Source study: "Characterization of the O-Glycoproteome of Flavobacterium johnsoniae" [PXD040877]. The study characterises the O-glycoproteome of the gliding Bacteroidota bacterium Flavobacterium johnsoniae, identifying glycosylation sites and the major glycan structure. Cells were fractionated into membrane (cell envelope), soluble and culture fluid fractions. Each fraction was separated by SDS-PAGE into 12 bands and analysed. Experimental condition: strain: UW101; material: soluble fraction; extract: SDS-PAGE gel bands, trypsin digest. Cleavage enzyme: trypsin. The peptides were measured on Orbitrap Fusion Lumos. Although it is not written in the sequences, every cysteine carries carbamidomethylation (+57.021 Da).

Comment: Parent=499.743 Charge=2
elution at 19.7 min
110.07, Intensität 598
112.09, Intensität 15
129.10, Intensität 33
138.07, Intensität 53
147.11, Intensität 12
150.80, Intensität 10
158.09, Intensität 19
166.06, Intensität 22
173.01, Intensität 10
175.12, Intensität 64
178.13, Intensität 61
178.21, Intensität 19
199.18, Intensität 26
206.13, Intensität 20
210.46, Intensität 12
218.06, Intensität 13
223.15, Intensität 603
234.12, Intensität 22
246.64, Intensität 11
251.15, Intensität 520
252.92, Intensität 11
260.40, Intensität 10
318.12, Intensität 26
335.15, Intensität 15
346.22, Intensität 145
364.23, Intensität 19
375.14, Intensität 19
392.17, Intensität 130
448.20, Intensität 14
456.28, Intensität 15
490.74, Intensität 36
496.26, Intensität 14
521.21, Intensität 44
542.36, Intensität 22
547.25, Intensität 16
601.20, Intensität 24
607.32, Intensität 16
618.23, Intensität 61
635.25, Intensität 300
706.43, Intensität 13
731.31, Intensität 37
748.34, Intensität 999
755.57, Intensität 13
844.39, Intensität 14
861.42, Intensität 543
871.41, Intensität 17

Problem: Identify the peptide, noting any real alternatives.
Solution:
  HLINEGCR [near certain]

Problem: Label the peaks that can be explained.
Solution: 175.12 [y1], 335.15 [y2], 392.17 [y3], 521.21 [y4], 635.25 [y5], 748.34 [y6], 861.42 [y7], 251.15 [b2], 364.23 [b3], 607.32 [b5], 158.09 [y1-NH3], 318.12 [y2-NH3], 375.14 [y3-NH3], 618.23 [y5-NH3], 731.31 [y6-NH3], 844.39 [y7-NH3], 346.22 [b3-H2O], 223.15 [a2], 490.74 [parent-H2O++], 218.06 [internal GC], 110.07 [immonium H], 112.09 [immonium R-NH3]

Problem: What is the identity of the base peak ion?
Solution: You are looking at y6 at m/z 748.34, which corresponds to the last 6 residues (INEGCR), charge 1+.